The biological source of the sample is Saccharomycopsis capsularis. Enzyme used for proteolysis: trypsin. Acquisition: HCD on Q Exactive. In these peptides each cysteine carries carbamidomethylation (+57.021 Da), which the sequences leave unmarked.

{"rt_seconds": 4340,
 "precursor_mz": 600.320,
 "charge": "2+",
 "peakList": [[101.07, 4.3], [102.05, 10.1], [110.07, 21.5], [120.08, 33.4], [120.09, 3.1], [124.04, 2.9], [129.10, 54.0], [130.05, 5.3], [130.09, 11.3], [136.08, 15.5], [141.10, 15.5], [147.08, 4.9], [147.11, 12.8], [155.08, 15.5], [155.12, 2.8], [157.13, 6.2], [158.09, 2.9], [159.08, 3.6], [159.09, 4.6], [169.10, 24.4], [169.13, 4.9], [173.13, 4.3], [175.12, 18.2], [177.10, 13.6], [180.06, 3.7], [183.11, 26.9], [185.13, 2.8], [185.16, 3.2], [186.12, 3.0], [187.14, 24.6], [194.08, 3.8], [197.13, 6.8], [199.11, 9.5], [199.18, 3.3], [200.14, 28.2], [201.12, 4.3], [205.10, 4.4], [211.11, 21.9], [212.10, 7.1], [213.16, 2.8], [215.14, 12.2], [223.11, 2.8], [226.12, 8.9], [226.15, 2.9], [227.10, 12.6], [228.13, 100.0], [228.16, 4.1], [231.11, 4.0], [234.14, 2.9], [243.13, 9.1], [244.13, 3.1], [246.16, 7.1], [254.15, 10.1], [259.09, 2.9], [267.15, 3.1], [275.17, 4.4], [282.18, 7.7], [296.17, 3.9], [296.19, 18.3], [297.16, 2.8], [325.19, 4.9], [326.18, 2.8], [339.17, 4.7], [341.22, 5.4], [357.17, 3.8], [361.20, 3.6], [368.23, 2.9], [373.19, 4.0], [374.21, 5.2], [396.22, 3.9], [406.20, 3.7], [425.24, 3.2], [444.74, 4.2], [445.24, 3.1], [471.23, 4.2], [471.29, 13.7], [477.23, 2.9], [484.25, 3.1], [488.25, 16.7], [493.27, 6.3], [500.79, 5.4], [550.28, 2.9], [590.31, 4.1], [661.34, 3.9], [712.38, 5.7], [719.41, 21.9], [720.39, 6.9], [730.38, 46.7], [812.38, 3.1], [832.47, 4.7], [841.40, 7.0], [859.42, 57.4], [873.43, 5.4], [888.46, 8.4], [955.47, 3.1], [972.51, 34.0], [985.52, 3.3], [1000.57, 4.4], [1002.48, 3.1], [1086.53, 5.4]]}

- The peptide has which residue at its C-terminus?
  Arginine [R].

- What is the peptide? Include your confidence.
  LNIEELNQAR (99%)

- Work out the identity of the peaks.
  y1+	175.12
y2+	246.16
y3+	374.21
y4+	488.25
y6+	730.38
y7+	859.42
y8+	972.51
b2+	228.13
b3+	341.22
y1-NH3+	158.09
y4-NH3+	471.23
y7-H2O+	841.40
y8-NH3+	955.47
b2-NH3+	211.11
a2+	200.14
int. NIE-H2O	339.17
int. NIE	357.17
immonium Q	101.07
immonium E	102.05

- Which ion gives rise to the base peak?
  The signal at m/z 228.13 is annotated b2+: the first 2 residues (LN), charge 1+.

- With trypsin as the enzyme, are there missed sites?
  It has none.